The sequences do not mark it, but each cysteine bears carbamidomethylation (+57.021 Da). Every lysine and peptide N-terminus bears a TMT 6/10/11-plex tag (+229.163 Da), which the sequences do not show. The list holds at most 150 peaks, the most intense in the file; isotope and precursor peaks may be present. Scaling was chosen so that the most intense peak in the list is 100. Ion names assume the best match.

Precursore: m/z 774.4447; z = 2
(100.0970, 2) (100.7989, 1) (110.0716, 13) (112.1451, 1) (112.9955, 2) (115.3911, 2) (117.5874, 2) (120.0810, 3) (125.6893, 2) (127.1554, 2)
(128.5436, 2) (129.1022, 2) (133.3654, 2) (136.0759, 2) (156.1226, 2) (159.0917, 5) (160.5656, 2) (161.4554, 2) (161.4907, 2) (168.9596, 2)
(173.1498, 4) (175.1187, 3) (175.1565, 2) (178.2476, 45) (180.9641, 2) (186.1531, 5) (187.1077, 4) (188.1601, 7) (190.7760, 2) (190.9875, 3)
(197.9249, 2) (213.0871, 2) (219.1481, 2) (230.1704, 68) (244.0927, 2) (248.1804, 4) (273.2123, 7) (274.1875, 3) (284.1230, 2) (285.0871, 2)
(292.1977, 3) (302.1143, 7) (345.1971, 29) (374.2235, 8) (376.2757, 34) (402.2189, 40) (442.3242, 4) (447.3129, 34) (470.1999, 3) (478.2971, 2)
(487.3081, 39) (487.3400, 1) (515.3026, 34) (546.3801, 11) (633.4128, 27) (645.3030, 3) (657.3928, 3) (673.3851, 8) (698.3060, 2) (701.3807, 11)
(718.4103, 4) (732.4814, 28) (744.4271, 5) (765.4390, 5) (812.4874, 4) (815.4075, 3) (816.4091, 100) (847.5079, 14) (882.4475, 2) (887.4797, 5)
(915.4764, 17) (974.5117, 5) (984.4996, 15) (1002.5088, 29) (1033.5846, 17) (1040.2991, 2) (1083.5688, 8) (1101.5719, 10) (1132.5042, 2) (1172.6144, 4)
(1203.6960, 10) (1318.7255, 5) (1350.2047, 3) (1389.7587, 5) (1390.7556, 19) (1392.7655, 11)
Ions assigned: 376.2757 (y1 +K); 447.3129 (y2 +A); 546.3801 (y3 +V); 633.4128 (y4 +S); 732.4814 (y5 +V); 847.5079 (y6 +D); 1033.5846 (y7 +W); 1203.6960 (y9 +GI); 345.1971 (b1 +D); 402.2189 (b2 +G); 515.3026 (b3 +I); 701.3807 (b4 +W); 816.4091 (b5 +D); 915.4764 (b6 +V); 1002.5088 (b7 +S); 1101.5719 (b8 +V); 1172.6144 (b9 +A); 984.4996 (b7-H2O); 1083.5688 (b8-H2O); 374.2235 (a2); 487.3081 (a3); 673.3851 (a4); 887.4797 (a6); 974.5117 (a7); 765.4390 (prec-H2O(2+)); 187.1077 (int. VS); 302.1143 (int. WD); 159.0917 (imm(W)); 230.1704 (whole tag)
Interpretation: DGIWDVSVAK (very high, 99%)
Molecular formula: C65[13C]8H116N14[15N]2O20 | Precursor error: -0.8 ppm | Matched intensity: 73% | Bonds covered: 9 of 9 | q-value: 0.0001 | Source protein: WD repeat-containing protein 37 (WDR37, Q9Y2I8) | Location: 157-166 | Taxon: Homo sapiens | Residues whose order the peaks leave open: none

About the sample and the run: The sample was sourced from Homo sapiens. Conditions of this sample: material: secretome (cell culture supernatant). Digestion of the proteins employed trypsin. For these measurements the instrument was Q Exactive.